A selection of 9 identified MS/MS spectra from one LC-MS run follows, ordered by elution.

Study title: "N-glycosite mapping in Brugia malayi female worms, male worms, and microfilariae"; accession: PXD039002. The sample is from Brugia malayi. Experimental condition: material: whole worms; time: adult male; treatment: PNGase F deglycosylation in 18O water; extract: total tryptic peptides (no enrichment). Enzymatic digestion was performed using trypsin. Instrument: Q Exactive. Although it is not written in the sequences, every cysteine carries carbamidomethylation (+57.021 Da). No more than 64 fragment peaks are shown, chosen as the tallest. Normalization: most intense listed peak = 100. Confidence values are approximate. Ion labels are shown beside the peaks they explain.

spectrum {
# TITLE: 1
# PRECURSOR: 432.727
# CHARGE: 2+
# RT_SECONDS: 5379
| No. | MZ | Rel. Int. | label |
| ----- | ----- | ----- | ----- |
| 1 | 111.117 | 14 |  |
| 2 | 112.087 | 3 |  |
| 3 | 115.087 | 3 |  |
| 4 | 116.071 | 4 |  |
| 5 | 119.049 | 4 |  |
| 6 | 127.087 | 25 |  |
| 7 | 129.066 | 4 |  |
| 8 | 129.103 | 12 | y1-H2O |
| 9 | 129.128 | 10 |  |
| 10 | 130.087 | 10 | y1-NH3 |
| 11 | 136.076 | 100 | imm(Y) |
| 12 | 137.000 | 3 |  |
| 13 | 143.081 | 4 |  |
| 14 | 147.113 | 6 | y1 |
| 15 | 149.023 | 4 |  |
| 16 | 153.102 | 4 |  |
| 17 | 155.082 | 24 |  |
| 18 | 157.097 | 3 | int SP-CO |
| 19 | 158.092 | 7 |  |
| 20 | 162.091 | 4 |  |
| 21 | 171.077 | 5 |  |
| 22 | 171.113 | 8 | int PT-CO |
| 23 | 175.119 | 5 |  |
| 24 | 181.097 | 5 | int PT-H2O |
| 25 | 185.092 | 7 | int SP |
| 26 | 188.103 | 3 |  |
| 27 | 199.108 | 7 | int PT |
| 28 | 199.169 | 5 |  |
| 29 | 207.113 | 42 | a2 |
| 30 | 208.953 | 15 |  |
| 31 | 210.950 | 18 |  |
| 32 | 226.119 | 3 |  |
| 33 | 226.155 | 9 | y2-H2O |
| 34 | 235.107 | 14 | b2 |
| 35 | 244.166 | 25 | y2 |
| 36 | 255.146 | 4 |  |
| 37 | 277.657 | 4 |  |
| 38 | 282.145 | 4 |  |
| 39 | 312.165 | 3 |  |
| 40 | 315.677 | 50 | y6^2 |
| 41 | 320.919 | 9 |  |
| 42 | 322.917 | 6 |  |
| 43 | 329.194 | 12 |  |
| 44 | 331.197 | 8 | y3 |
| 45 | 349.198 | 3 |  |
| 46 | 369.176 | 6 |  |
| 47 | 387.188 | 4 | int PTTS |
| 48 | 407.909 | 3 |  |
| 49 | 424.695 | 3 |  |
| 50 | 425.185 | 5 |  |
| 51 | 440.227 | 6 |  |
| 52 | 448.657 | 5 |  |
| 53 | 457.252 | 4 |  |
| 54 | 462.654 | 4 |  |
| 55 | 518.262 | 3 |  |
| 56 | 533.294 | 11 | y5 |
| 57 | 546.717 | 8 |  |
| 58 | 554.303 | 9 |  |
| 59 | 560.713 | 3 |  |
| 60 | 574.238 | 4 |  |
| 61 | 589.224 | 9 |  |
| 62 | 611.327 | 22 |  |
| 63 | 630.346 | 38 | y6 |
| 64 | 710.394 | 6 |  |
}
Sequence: YAPTTSPK
Est. probability: 99%
Mods: none
Chemical formula: C39H61N9O13
Intensity explained: 53%
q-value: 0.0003
Taxon: Brugia malayi

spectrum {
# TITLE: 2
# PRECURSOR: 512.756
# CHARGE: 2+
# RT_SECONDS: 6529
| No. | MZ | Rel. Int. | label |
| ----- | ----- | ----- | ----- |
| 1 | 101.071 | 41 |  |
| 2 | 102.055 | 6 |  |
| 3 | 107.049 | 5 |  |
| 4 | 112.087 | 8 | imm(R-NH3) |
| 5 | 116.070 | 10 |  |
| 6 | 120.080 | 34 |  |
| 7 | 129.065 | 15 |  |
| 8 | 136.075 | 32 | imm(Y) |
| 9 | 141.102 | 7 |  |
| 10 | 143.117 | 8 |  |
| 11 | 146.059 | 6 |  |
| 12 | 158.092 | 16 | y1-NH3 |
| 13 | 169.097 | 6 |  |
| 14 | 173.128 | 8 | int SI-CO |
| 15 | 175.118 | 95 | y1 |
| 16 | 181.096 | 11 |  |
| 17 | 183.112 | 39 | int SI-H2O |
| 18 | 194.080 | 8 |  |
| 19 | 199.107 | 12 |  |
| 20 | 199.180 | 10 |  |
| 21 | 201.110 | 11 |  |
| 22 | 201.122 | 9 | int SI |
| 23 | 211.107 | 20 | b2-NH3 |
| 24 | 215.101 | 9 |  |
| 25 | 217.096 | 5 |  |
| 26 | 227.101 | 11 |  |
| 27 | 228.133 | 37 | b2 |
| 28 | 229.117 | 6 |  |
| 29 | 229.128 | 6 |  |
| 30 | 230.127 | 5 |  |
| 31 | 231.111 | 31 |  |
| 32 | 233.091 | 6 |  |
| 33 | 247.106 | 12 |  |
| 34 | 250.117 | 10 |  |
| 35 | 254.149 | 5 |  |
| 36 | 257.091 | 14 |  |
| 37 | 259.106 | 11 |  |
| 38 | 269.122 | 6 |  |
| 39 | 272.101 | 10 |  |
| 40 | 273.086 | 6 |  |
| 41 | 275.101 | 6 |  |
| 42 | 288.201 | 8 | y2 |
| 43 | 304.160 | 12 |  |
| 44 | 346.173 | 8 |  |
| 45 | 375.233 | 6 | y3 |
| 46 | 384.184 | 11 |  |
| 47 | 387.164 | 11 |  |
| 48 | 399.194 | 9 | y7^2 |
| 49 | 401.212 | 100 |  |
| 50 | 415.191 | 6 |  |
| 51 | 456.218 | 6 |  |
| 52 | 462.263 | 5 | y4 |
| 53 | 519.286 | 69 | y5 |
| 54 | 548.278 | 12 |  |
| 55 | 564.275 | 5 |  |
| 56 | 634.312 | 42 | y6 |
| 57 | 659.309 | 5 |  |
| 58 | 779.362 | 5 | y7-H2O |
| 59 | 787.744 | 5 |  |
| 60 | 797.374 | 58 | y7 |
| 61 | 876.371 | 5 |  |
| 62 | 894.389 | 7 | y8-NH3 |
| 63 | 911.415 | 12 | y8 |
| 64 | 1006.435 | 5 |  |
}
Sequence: LNYDGSSIR
Est. probability: 99%
Mods: none
Chemical formula: C43H69N13O16
Intensity explained: 47%
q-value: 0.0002

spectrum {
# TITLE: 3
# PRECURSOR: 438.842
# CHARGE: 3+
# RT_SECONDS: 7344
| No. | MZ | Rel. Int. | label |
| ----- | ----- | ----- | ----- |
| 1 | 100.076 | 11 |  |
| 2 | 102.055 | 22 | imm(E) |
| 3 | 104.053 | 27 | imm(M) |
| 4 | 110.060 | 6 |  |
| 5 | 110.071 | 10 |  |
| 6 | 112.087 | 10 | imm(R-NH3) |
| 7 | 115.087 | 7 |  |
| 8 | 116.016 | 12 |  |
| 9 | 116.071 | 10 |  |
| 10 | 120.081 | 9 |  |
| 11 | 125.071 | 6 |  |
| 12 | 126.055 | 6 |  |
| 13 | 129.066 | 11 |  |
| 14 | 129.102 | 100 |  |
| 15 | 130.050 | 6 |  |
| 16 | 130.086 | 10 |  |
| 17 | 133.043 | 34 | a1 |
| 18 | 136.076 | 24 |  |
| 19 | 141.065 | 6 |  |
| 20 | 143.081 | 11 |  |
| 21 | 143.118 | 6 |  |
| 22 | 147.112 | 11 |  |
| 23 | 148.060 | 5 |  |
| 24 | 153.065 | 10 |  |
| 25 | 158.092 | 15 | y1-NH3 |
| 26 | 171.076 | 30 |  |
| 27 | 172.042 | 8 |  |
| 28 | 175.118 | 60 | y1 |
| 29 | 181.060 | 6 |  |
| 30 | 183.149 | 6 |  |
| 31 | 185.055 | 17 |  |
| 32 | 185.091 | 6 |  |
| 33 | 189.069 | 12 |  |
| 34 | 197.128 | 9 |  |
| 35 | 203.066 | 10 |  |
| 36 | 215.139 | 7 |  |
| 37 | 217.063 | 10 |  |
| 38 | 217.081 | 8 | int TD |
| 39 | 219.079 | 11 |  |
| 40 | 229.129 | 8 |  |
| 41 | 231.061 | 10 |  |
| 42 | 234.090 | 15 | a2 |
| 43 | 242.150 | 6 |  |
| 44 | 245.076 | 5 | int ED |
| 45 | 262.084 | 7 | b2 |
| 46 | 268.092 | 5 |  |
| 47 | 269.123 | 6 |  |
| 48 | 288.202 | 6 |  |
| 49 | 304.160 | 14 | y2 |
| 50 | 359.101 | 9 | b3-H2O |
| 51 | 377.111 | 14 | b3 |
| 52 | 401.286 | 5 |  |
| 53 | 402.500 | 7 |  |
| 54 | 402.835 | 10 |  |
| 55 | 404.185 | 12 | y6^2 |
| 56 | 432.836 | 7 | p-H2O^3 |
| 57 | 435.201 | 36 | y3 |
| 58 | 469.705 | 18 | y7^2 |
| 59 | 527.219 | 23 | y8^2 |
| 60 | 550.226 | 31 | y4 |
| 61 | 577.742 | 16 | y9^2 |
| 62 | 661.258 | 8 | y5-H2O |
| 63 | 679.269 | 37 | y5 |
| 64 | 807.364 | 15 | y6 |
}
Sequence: CTDMKEDMER
Est. probability: 99%
Mods: only the fixed ones
Chemical formula: C49H83N15O21S3
Intensity explained: 48%
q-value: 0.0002
Taxon: Brugia malayi

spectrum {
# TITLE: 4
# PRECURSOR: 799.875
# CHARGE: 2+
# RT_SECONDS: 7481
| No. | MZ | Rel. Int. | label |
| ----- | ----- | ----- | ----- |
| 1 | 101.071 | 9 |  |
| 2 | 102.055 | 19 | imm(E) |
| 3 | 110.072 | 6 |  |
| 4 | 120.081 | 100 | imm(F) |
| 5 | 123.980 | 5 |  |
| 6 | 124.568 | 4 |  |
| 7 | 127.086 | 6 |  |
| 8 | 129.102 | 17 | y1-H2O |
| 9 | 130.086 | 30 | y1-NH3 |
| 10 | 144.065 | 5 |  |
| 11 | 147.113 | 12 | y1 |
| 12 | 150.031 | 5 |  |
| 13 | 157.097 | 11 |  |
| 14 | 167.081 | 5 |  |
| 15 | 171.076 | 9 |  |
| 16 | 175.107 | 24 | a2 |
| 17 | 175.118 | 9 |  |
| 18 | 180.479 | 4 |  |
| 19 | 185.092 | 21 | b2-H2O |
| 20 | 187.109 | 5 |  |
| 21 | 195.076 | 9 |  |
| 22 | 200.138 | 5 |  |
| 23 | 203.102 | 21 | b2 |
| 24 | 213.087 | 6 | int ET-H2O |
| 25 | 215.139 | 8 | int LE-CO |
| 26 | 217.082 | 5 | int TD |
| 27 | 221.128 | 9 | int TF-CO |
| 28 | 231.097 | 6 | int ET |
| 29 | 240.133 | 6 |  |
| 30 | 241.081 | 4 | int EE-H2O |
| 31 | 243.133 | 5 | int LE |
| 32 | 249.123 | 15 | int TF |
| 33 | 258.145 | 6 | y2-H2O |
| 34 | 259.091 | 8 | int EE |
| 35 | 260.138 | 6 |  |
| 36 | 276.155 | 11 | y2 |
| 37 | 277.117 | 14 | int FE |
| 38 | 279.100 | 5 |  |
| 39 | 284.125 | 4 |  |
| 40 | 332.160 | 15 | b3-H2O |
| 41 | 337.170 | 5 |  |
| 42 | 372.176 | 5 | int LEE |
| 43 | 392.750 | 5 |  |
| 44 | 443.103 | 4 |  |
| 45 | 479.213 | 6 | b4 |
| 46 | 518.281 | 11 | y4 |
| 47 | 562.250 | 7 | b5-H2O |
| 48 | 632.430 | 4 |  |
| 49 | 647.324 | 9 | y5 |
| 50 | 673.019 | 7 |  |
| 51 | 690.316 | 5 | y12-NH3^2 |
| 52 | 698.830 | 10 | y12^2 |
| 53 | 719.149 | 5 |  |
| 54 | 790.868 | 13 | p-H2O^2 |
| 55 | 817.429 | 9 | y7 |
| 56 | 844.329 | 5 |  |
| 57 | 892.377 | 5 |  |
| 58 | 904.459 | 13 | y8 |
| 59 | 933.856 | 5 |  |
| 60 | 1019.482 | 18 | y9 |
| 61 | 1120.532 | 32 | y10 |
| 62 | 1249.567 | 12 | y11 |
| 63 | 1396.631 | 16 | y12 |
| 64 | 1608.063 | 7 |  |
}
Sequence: TTFETDSGLEELEK
Est. probability: 99%
Mods: none
Chemical formula: C68H107N15O29
Intensity explained: 75%
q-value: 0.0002
Taxon: Brugia malayi

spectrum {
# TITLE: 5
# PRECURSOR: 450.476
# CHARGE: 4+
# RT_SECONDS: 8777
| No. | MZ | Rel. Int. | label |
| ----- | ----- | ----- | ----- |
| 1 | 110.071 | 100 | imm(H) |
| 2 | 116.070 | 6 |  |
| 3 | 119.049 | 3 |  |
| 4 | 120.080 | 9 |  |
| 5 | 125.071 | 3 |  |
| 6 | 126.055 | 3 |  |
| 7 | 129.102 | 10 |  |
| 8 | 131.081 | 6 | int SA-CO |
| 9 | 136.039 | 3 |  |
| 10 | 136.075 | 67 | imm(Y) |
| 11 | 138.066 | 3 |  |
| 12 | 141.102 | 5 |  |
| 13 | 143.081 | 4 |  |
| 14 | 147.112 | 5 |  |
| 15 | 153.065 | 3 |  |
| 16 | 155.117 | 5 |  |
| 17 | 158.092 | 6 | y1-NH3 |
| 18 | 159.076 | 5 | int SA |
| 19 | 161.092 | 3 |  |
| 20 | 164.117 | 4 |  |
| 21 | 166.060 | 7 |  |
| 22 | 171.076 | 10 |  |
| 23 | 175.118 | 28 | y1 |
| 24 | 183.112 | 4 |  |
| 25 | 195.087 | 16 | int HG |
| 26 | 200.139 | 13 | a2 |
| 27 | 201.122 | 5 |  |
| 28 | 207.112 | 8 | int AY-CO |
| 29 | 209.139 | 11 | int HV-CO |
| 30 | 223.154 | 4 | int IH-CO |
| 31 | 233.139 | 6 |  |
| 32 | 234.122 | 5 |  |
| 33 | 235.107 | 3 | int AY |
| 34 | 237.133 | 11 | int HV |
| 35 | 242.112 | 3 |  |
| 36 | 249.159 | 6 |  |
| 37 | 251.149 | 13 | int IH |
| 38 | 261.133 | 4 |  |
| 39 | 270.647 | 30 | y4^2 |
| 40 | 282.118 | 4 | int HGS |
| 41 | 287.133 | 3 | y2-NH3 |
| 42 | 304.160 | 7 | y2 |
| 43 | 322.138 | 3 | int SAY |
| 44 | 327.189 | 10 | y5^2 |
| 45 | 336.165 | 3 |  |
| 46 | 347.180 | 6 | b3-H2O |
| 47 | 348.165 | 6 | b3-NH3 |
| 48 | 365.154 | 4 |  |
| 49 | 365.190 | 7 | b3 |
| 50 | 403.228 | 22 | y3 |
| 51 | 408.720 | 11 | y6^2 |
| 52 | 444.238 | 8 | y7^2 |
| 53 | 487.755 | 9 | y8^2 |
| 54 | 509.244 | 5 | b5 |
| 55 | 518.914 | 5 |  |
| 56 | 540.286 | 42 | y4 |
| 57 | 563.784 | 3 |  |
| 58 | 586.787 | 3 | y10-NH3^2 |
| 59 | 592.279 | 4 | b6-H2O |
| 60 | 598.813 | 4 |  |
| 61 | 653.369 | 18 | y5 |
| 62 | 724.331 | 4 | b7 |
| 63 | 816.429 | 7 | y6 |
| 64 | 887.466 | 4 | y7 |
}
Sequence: NIHGSTNTSAYIHVER
Est. probability: 99%
Mods: none
Chemical formula: C76H119N25O26
Intensity explained: 78%
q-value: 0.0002

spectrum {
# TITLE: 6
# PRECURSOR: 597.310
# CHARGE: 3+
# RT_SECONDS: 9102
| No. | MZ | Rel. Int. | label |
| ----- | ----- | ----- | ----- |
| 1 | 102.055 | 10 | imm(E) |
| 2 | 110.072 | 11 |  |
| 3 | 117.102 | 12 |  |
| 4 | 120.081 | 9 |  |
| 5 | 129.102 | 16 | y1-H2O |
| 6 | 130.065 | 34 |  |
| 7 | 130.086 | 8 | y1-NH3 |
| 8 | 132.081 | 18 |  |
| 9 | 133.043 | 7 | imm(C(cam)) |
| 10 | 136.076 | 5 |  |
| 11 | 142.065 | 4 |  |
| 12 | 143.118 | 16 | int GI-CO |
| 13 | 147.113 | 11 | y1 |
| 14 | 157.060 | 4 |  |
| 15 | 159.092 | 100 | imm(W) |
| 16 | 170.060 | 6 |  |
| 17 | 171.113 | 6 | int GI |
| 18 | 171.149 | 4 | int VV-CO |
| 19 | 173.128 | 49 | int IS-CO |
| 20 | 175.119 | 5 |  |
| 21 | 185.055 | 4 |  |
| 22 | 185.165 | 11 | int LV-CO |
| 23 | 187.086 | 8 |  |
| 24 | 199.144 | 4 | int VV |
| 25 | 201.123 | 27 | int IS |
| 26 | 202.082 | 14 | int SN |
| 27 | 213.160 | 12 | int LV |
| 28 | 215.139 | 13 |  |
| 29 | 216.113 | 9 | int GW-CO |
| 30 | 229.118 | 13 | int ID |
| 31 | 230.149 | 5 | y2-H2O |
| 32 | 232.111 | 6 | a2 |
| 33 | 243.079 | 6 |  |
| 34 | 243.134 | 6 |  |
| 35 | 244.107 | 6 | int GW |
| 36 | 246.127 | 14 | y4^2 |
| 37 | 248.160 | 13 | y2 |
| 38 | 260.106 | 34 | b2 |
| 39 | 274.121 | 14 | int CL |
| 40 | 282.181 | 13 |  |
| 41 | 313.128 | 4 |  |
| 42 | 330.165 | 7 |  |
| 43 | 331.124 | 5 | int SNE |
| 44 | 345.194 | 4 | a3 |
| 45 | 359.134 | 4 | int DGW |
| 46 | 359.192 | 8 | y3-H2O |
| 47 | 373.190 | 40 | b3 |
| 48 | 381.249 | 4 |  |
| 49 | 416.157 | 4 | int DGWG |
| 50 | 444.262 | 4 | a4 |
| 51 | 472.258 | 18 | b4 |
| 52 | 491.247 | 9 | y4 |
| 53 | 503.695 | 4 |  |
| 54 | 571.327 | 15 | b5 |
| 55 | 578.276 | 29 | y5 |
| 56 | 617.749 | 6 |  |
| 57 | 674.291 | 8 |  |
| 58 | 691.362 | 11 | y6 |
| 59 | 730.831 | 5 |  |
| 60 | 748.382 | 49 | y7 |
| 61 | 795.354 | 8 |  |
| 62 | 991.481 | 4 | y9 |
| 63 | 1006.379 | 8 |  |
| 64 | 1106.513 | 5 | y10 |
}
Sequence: VCLVVIDGWGISNETK
Est. probability: 99%
Mods: only the fixed ones
Chemical formula: C79H128N20O25S
Intensity explained: 74%
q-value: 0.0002

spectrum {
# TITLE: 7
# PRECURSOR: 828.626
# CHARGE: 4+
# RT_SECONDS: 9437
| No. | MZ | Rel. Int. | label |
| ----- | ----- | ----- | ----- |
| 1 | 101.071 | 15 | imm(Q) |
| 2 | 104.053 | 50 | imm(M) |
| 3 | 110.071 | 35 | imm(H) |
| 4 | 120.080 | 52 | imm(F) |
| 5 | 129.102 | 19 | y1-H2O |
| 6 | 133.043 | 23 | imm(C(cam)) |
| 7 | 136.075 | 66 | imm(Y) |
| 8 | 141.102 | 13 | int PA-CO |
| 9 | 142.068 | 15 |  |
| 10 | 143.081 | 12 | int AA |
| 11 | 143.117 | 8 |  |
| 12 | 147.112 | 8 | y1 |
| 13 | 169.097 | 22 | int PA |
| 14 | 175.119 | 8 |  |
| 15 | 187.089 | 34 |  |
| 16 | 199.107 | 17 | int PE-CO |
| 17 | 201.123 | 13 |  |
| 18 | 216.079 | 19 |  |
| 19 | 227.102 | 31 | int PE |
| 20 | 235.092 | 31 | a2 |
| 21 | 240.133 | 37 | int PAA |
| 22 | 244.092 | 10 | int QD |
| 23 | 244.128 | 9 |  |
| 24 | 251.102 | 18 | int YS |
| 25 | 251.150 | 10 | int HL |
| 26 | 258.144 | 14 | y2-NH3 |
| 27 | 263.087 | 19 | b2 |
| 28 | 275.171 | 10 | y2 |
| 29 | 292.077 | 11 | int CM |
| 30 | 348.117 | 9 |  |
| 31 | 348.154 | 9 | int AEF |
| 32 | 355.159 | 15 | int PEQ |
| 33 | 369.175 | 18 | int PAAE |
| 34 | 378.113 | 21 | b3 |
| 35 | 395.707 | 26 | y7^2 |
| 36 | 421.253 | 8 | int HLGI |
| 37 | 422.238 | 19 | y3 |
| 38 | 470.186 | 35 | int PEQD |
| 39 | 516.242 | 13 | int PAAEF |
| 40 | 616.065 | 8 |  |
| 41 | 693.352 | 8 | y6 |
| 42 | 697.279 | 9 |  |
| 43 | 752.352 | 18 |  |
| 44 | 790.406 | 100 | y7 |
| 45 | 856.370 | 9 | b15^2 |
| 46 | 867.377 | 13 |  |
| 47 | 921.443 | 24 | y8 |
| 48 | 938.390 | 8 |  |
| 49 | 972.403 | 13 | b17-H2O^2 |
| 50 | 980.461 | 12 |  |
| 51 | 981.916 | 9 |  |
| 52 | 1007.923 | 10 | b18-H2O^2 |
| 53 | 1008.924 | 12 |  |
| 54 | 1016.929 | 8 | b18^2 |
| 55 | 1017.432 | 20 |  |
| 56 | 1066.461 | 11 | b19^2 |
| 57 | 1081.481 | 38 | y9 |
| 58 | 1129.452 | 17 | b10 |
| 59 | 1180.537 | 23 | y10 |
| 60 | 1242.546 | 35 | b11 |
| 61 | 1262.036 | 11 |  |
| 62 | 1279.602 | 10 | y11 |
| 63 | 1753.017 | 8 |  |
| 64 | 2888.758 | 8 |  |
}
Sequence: MMDIDSEHLGIPEQDYSAVVCMPAAEFQK
Est. probability: 99%
Mods: only the fixed ones
Chemical formula: C142H219N35O48S4
Intensity explained: 80%
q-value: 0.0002

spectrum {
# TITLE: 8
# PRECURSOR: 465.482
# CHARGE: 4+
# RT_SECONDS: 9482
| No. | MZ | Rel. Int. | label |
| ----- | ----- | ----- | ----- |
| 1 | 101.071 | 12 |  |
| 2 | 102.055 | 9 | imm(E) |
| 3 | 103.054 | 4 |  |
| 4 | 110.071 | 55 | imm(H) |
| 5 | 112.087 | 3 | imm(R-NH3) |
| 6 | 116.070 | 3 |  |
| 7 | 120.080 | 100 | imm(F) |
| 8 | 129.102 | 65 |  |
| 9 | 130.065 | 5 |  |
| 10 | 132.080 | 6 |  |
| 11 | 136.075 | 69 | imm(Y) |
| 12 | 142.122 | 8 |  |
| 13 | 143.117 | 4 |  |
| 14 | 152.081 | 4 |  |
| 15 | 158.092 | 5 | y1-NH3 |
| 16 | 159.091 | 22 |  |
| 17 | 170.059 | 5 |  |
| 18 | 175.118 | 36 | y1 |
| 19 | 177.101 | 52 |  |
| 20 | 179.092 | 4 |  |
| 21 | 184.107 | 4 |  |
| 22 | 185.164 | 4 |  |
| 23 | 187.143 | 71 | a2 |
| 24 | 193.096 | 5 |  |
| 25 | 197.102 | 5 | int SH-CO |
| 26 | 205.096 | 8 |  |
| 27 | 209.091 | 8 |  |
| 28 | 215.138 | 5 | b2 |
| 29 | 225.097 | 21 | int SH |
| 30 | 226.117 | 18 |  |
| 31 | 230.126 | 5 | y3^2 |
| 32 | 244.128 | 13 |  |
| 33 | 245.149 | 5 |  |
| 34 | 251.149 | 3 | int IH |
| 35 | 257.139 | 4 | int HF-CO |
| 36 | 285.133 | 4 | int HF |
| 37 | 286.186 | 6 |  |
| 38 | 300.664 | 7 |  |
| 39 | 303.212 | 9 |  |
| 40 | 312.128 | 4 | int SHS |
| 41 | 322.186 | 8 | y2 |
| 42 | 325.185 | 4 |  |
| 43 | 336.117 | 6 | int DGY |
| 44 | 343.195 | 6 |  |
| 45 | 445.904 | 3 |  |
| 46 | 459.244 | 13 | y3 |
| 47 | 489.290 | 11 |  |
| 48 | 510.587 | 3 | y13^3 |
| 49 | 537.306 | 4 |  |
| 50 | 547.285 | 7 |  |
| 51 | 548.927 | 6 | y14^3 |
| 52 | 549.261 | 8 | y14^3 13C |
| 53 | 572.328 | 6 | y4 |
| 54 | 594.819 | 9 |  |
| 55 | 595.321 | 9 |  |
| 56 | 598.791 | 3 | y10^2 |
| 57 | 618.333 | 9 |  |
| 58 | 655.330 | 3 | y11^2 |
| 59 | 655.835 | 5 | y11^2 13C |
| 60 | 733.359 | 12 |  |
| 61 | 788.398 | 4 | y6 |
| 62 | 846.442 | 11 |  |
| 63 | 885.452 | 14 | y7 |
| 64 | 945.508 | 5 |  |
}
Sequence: TIDGYLSHSPSEIHFR
Est. probability: 99%
Mods: none
Chemical formula: C83H123N23O26
Intensity explained: 56%
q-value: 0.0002
Likely co-fragmented peptide: GFDKVIDEWKR (3+, m/z 464.91): 205.096: b2; 303.212: y2; 489.290: y3; 547.285: b5; 618.333: y4; 733.359: y5; 846.442: y6; 945.508: y7

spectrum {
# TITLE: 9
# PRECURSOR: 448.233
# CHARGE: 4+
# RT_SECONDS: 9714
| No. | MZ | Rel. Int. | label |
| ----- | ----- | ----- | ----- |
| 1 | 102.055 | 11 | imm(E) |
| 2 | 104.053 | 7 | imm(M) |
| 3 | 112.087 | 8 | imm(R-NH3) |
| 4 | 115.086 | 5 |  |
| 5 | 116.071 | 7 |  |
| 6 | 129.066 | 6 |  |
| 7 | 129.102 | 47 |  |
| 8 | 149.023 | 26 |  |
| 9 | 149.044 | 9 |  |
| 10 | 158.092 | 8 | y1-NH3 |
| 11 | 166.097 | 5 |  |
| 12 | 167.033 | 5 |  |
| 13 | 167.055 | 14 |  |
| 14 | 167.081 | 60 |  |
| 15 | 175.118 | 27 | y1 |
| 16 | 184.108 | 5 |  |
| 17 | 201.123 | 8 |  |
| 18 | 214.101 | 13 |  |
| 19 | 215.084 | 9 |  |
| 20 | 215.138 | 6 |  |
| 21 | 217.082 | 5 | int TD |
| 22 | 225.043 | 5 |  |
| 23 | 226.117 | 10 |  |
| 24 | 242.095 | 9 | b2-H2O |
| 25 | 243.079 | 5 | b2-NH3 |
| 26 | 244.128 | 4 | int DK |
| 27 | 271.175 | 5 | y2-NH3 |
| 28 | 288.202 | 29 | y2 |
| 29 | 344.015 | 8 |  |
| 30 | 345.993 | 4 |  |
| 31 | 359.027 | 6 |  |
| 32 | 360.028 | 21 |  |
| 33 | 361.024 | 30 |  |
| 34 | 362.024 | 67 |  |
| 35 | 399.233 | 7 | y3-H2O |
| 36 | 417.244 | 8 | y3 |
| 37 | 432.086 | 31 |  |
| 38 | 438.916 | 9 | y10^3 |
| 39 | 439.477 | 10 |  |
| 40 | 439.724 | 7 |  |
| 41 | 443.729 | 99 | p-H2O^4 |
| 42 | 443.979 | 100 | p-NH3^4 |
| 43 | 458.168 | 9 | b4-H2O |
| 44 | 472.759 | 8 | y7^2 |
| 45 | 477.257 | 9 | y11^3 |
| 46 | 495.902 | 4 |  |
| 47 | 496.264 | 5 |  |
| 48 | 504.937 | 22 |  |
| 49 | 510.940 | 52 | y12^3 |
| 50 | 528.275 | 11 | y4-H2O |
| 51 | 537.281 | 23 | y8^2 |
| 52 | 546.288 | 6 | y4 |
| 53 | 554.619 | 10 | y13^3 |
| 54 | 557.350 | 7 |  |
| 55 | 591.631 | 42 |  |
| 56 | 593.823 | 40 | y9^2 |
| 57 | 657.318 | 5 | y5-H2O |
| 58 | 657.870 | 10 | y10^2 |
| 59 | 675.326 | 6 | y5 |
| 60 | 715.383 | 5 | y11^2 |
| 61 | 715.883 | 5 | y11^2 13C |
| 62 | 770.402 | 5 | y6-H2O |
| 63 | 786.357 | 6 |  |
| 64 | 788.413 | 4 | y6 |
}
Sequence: QMTDKLERIEEELR
Est. probability: 99%
Mods: none
Chemical formula: C74H128N22O27S
Intensity explained: 52%
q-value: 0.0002